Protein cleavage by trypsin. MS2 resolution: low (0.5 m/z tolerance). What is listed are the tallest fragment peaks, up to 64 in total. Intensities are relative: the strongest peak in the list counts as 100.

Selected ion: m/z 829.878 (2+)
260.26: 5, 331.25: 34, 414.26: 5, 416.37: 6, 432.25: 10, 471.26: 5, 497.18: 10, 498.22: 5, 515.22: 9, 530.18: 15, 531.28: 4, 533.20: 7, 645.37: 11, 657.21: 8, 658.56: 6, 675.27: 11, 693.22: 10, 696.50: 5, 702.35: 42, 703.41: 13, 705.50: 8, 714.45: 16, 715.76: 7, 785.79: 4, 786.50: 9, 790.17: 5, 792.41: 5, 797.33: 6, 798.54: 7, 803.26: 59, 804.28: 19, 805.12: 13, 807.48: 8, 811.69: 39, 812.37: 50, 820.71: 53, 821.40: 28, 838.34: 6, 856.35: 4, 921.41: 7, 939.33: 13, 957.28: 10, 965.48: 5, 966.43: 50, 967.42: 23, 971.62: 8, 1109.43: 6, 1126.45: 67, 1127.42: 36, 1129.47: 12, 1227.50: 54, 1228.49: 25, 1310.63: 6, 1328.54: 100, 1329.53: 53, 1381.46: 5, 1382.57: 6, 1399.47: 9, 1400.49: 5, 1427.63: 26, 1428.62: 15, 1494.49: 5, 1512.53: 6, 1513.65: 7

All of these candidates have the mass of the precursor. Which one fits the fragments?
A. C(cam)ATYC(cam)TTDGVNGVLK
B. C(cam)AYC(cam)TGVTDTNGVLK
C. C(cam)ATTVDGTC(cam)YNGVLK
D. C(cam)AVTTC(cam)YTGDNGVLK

D, that is, C(cam)AVTTC(cam)YTGDNGVLK.

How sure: 99%
Identified fragments: y2 at 260.26; b3 at 331.25; b4-18 at 414.26; y4 at 416.37; b4 at 432.25; b5-18 at 515.22; y5 at 530.18; y5 isotope at 531.28; b5 at 533.20; y6 at 645.37; b6-18 at 675.27; b6 at 693.22; y7 at 702.35; y7 isotope at 703.41; y13-18^2+ at 705.50; y13^2+ at 714.45; y8 at 803.26; y8 isotope at 804.28; precursor-18^2+ at 820.71; b7-18 at 838.34; b7 at 856.35; b8-18 at 939.33; b8 at 957.28; y9 at 966.43; y9 isotope at 967.42; y10-17 at 1109.43; y10 at 1126.45; y10 isotope at 1127.42; b10 at 1129.47; y11 at 1227.50; y11 isotope at 1228.49; y12-18 at 1310.63; y12 at 1328.54; y12 isotope at 1329.53; b13-18 at 1381.46; b13-17 at 1382.57; b13 at 1399.47; b13 isotope at 1400.49; y13 at 1427.63; y13 isotope at 1428.62; b14-18 at 1494.49; b14 at 1512.53; b14 isotope at 1513.65